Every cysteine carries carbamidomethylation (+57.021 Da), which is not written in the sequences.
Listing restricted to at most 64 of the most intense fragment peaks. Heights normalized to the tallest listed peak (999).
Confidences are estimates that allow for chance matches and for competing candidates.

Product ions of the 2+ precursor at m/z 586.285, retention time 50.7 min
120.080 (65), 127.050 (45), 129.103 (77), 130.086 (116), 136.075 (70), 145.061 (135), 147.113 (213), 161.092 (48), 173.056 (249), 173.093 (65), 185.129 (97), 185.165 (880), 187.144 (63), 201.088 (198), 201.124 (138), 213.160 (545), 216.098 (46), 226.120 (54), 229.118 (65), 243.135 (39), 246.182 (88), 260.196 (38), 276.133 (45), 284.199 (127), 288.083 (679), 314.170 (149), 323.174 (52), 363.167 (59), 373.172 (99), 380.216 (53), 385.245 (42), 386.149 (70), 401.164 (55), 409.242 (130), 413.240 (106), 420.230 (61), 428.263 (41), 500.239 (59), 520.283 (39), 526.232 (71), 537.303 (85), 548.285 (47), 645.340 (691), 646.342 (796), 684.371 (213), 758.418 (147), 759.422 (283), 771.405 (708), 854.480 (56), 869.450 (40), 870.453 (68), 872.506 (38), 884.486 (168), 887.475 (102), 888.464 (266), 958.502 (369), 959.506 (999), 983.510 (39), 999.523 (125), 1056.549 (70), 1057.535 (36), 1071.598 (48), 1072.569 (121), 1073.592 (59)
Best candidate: N(deam)GDLSFQYVK (prob. 0.98)
PTMs: deamidation on N1; Formula: C53H78N12O18; Calculated monoisotopic mass: 1170.5557 Da; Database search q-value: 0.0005; From protein: Glucosamine-6-phosphate deaminase 1 (Gnpda1, O88958); Species: Mus musculus; Neutral mass: 1170.555 Da
Labelled peaks:
ion	m/z
Imm-F	120.08
y1-H2O	129.10
y1-NH3	130.09
Imm-Y	136.08
a2	145.06
y1	147.11
b2	173.06
y2	246.18
b3	288.08
int(SFQ)	363.17
a4	373.17
b4	401.16
y3	409.24
y4-NH3	520.28
int(SFQY)	526.23
y4	537.30
y5	684.37
y6	771.41
y7	884.49
y8	999.52
y9	1056.55

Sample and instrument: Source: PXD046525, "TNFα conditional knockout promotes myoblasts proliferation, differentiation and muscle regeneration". Sample organism: Mus musculus. Sample details: material: primary myoblasts; genotype: floxed control (Tnf flox); time: 2 days differentiation; extract: cytoplasmic protein fraction. Proteolysis was carried out with trypsin. Run on Orbitrap Exploris 480, fragmented with HCD.